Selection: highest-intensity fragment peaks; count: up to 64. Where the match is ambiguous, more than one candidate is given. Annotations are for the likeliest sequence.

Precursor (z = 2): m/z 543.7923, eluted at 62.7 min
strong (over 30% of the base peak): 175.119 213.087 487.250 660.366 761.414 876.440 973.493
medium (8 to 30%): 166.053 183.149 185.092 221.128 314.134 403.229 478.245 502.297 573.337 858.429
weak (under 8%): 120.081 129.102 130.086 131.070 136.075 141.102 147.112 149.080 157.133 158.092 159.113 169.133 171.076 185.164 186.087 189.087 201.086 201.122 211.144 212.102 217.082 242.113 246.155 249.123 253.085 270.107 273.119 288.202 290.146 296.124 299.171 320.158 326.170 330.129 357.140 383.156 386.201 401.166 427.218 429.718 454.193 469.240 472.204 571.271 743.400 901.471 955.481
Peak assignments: 175.119 [y1]; 290.146 [y2]; 403.229 [y3]; 502.297 [y4]; 573.337 [y5]; 660.366 [y6]; 761.414 [y7]; 876.440 [y8]; 973.493 [y9]; 487.250 [y9 2+]; 211.144 [b2]; 326.170 [b3]; 427.218 [b4]; 158.092 [y1-NH3]; 273.119 [y2-NH3]; 386.201 [y3-NH3]; 743.400 [y7-H2O]; 858.429 [y8-H2O]; 429.718 [y8-H2O 2+]; 955.481 [y9-H2O]; 478.245 [y9-H2O 2+]; 183.149 [a2]; 171.076 [internal TS-H2O]; 185.092 [internal PD-CO]; 189.087 [internal TS]; 213.087 [internal PD]; 217.082 [internal DT]; 296.124 [internal PDT-H2O]; 314.134 [internal PDT]; 401.166 [internal PDTS]; 472.204 [internal PDTSA]; 571.271 [internal PDTSAV]
Sequence: LPDTSAVLDR (secure)
Modified residues: none
Chemical formula: C46H79N13O17
Calculated monoisotopic mass: 1085.5717 Da
Bonds covered: 9 of 9
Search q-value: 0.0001
Order taken from the database: none

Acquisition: The analysed material came from Marchantia polymorpha. Digestion of the proteins employed trypsin. Setup: Orbitrap Exploris 480, HCD.